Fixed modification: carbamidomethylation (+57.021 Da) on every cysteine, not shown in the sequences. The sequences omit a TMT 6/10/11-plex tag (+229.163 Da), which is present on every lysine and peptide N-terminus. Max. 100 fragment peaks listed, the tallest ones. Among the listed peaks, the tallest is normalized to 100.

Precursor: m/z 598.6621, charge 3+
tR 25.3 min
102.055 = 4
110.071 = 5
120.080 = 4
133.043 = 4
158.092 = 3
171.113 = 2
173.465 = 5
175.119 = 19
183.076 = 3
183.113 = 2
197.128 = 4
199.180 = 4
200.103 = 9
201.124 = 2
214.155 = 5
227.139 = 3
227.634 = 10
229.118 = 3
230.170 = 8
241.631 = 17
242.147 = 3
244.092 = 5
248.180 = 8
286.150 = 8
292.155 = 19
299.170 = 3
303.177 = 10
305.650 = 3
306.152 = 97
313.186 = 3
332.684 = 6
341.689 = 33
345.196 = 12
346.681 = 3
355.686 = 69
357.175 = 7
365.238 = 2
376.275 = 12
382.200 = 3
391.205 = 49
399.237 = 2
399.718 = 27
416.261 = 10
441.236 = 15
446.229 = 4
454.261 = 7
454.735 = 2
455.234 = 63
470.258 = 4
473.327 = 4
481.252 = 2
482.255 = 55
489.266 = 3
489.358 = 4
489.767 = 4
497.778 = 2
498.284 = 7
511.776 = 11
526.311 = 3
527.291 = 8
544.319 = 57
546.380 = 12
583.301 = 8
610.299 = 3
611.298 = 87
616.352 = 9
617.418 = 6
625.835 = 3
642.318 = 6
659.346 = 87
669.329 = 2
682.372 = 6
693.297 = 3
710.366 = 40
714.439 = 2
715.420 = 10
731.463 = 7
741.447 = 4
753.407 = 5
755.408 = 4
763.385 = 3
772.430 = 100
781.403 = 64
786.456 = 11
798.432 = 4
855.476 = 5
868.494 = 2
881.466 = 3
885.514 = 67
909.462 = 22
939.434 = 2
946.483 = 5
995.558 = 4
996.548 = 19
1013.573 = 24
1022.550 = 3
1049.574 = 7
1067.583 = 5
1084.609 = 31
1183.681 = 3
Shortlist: {"DHEVAQLLDQIQR": 0.99}
Chemical formula: C74[13C]4H129N22[15N]O25; Calculated mass: 1792.9635 Da; Precursor error: +0.6 ppm; Intensity explained: 81%; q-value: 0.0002
Peak identities:
- 102.055: Imm-E
- 110.071: Imm-H
- 158.092: y1-NH3
- 171.113: internal VA
- 175.119: y1
- 200.103: internal AQ
- 201.124: internal EV-CO
- 214.155: internal QL-CO
- 229.118: internal EV
- 230.170: cleaved tag
- 241.631: b2++
- 242.147: internal QL
- 244.092: internal DQ
- 286.150: y2-NH3
- 299.170: internal VAQ
- 303.177: y2
- 306.152: b3++
- 313.186: internal AQL
- 345.196: b1
- 346.681: b4-H2O++
- 355.686: b4++
- 357.175: internal LDQ
- 382.200: b5-H2O++
- 391.205: b5++
- 399.237: y3-NH3
- 416.261: y3
- 446.229: b6-H2O++
- 454.261: a2
- 455.234: b6++
- 470.258: internal QLLD
- 482.255: b2
- 498.284: y8-H2O++
- 511.776: b7++
- 526.311: y4-H2O
- 527.291: y4-NH3
- 544.319: y4
- 583.301: a3
- 611.298: b3
- 625.835: b9++
- 642.318: y5-NH3
- 659.346: y5
- 682.372: a4
- 710.366: b4
- 753.407: a5
- 755.408: y6-NH3
- 772.430: y6
- 781.403: b5
- 868.494: y7-NH3
- 881.466: a6
- 885.514: y7
- 909.462: b6
- 995.558: y8-H2O
- 996.548: y8-NH3
- 1013.573: y8
- 1022.550: b7
- 1067.583: y9-NH3
- 1084.609: y9
- 1183.681: y10

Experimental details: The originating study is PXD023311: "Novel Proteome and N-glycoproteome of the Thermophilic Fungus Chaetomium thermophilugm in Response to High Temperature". Biological source: Thermochaetoides thermophila. Conditions of this sample: strain: CGMCC 3.17990; material: mycelium; medium: CCM medium; time: 3 days growth; temperature: 30, 50 and 55 °C mixed in one TMT set; fraction: 15. Proteolysis: trypsin. Run on Q Exactive Plus, fragmented with HCD.